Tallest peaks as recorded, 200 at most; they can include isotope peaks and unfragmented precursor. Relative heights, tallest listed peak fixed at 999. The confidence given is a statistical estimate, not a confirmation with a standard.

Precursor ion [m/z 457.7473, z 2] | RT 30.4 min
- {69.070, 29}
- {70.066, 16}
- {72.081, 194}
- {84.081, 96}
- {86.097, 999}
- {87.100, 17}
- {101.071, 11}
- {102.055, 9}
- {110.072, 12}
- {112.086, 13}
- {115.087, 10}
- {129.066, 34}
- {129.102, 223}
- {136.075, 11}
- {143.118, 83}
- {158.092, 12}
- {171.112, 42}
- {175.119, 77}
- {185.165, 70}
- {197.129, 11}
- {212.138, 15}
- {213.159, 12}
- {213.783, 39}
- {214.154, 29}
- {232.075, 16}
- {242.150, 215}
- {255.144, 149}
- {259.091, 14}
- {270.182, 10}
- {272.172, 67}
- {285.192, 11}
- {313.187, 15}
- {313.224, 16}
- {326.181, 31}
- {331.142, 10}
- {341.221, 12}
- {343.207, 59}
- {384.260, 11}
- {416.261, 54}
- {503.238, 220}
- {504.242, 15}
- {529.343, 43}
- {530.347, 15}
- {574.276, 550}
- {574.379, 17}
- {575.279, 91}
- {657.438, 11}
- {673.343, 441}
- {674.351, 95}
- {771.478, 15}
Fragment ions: 70.066: Imm-P | 72.081: Imm-V | 86.097: Imm-L/I | 87.100: Imm-L/I 13C | 101.071: a2 | 112.086: Imm-R-NH3 | 129.066: b2 | 143.118: int. GI-CO | 158.092: y1-NH3 | 171.112: int. GI | 175.119: y1 | 185.165: int. IV-CO | 213.159: int. IV | 214.154: a3 | 232.075: int. AC[Carbamidomethyl] | 242.150: b3 | 255.144: y2-NH3 | 270.182: int. GIV | 272.172: y2 | 313.224: a4 | 326.181: y3-NH3 | 331.142: int. VAC[Carbamidomethyl] | 341.221: b4 | 343.207: y3 | 503.238: y4 | 504.242: y4 13C | 574.276: y5 | 575.279: y5 13C | 673.343: y6 | 674.351: y6 13C
Candidate: AGIVAC[Carbamidomethyl]APR (0.99)
Modifications: carbamidomethylation on C6; Monoisotopic mass: 913.4804 Da; Share of listed intensity explained: 84%; Observed mass: 913.480 Da; Residues whose order the peaks leave open: A1-G2

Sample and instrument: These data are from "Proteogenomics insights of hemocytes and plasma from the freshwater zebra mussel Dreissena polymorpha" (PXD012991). Sample: Dreissena polymorpha. The peptides result from digestion with trypsin. Recorded on Q Exactive.